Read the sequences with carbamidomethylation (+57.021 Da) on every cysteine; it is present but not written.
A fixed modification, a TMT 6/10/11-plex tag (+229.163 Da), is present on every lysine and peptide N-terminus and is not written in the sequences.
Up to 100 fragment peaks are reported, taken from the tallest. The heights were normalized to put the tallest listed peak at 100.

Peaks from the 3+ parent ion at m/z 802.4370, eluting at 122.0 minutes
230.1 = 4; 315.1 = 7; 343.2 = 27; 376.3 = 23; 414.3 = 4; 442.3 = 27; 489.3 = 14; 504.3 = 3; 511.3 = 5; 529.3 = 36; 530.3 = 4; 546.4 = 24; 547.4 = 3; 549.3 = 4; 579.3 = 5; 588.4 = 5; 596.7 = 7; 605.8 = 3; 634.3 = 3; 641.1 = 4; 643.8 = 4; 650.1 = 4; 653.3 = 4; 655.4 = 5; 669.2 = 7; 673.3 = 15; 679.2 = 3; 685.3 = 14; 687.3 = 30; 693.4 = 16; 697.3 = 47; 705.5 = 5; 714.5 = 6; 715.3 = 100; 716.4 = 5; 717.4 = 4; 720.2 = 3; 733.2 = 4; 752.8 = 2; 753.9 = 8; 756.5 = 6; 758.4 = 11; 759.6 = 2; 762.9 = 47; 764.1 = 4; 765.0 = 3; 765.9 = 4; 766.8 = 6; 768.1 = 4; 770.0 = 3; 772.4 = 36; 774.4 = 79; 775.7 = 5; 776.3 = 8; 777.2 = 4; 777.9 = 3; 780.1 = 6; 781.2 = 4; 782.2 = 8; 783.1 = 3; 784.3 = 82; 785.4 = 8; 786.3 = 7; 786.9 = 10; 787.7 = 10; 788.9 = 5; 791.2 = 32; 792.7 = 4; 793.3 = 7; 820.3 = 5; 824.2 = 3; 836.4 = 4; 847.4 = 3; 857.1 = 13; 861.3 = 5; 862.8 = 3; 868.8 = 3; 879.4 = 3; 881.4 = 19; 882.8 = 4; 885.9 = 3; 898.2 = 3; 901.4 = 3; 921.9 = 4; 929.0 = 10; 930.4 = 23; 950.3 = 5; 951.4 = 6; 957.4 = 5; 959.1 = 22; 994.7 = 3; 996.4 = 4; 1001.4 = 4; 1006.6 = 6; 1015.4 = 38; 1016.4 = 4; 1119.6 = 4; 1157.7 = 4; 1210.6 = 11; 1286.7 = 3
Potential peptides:
#1 EFQGGTFTISNLGMFGIK - 99%
PTMs: only the fixed ones
Elemental formula: C105[13C]8H175N23[15N]2O30S
Monoisotopic mass: 2404.2866 Da
Precursor mass error: +1.0 ppm
Explained intensity: 36%
Bonds covered: 9 of 17
Protein: Dihydrolipoyllysine-residue acetyltransferase component of pyruvate dehydrogenase complex, mitochondrial (Dlat, Q8BMF4)
Residues: 552-569
What each peak is:
376.3 → y1
489.3 → y2
529.3 → y3-NH3
530.3 → y3-NH3 13C
546.4 → y3
547.4 → y3 13C
605.8 → b9++
634.3 → b3
673.3 → b4-H2O
693.4 → y4
697.3 → b11-H2O++
705.5 → y11++
753.9 → b12-H2O++
762.9 → b12++
791.2 → b13++
857.1 → b14++
881.4 → y6
930.4 → b15++
959.1 → b16++
996.4 → b7
1015.4 → b17++
1210.6 → b9

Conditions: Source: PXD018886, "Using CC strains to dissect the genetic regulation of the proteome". In terms of species, the sample is from Mus musculus. Recorded for this sample: material: liver; strain: Collaborative Cross inbred strains (mixed); mixed: 10 Collaborative Cross mice of both sexes plus pooled reference channel. Digestion protease: trypsin. Acquisition: CID on Orbitrap Fusion Lumos. Fragment tolerance: 0.5 m/z.